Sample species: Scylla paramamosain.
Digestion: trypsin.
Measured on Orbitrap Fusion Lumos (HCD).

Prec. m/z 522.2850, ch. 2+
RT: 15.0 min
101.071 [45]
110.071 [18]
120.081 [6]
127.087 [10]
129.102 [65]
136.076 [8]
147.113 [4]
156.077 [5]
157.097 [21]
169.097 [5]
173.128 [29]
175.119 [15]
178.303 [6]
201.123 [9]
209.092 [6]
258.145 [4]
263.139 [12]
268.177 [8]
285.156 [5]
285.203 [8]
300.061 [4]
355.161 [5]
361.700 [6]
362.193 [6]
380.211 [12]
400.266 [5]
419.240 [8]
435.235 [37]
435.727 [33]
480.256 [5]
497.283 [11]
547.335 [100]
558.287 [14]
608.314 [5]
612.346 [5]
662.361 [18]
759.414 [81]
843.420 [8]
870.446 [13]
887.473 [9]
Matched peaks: 263.139 y2 +PF; 419.240 y3 +R; 547.335 y4 +K; 662.361 y5 +D; 759.414 y6 +P; 380.211 y6^2; 887.473 y7 +Q; 157.097 b2 +GV; 285.156 b3 +Q; 870.446 y7-17; 435.235 y7-18^2; 435.727 y7-17^2; 129.102 a2; 285.203 internal-KR; 497.283 internal-PDKR; 101.071 Imm-Q; 120.081 Imm-F
Proposed sequence: GVQPDKRPF (confidence 0.99)
Modifications: none
Mass error: -0.5 ppm
Share of listed intensity explained: 72%
Cleavage: one end was not made by the enzyme
Order taken from the database: G1-V2, P8-F9